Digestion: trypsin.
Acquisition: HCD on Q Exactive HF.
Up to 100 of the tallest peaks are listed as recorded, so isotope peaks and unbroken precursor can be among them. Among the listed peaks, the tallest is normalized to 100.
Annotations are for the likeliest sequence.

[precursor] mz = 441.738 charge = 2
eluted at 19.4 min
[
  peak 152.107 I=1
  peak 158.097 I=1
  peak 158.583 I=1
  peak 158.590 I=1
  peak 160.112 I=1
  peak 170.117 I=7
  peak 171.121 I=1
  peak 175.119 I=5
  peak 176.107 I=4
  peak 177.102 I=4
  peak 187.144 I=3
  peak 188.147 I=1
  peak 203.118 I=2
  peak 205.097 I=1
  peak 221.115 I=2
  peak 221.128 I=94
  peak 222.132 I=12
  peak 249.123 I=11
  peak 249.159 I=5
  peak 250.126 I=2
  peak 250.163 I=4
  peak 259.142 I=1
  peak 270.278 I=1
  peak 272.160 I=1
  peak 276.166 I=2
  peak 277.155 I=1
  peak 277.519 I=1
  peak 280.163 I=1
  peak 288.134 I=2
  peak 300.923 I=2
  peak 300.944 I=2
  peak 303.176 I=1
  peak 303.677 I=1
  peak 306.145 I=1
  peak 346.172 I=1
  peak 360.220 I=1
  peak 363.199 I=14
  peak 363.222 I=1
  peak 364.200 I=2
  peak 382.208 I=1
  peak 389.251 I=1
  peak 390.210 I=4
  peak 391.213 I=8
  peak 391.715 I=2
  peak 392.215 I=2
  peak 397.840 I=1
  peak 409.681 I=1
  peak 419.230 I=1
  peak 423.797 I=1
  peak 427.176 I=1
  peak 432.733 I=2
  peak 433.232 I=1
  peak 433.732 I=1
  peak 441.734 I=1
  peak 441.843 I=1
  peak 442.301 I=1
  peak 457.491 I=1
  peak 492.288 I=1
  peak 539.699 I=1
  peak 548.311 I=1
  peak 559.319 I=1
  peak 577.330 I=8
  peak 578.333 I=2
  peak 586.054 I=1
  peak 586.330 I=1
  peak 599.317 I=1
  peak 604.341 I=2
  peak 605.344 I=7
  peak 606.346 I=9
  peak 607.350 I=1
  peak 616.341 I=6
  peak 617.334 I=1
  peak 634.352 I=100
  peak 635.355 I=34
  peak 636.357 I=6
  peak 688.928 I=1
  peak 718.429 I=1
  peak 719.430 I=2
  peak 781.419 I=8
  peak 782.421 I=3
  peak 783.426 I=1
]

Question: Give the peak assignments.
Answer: 175.119 y1; 177.102 internal-FG-CO; 205.097 internal-FG; 221.128 a2; 222.132 a2 M+1; 249.123 b2; 250.126 b2 M+1; 259.142 y2-NH3; 272.160 internal-GK(hib); 276.166 y2; 280.163 y4-H2O++; 288.134 b3-H2O; 306.145 b3; 346.172 y3-NH3; 363.199 y3; 364.200 y3 M+1; 382.208 y6-H2O++; 391.213 y6++; 391.715 y6++ M+1; 419.230 internal-FGK(hib); 432.733 prec-H2O++; 433.232 prec-H2O++ M+1; 433.732 prec-H2O++ M+2; 559.319 y4-H2O; 577.330 y4; 578.333 y4 M+1; 616.341 y5-H2O; 634.352 y5; 635.355 y5 M+1; 636.357 y5 M+2; 781.419 y6; 782.421 y6 M+1; 783.426 y6 M+2

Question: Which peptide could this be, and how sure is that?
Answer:
1. TFGK(hib)STR (90%)

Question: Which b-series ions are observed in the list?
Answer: b2 and b3.

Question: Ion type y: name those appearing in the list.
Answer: y1, y2, y3, y4, y5 and y6.